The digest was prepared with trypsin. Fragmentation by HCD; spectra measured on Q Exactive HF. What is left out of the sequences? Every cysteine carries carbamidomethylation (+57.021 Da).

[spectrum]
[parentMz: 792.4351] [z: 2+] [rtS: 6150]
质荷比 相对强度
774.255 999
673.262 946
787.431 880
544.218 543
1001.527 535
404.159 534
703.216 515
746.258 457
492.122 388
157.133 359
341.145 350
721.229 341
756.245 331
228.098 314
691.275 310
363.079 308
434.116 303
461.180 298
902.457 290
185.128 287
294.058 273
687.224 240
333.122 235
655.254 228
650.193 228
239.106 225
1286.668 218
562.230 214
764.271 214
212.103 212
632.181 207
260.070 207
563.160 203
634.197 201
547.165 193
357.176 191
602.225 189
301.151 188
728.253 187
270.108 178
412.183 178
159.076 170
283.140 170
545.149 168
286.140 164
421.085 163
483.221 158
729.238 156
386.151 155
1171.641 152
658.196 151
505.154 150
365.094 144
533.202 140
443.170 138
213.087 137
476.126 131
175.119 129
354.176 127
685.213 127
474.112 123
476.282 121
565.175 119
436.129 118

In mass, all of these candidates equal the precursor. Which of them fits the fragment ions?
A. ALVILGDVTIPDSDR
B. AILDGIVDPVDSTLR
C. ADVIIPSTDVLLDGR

Answer: B
Matching the b and y ions to the spectrum gives 3 for A, 8 for B and 3 for C.

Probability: 99%
Fragment ions: y(7) at 787.431 | y(9) at 1001.527 | a(2) at 157.133 | y(8) at 902.457 | b(2) at 185.128 | y(12) at 1286.668 | y(11) at 1171.641 | y(1) at 175.119 | y(4) at 476.282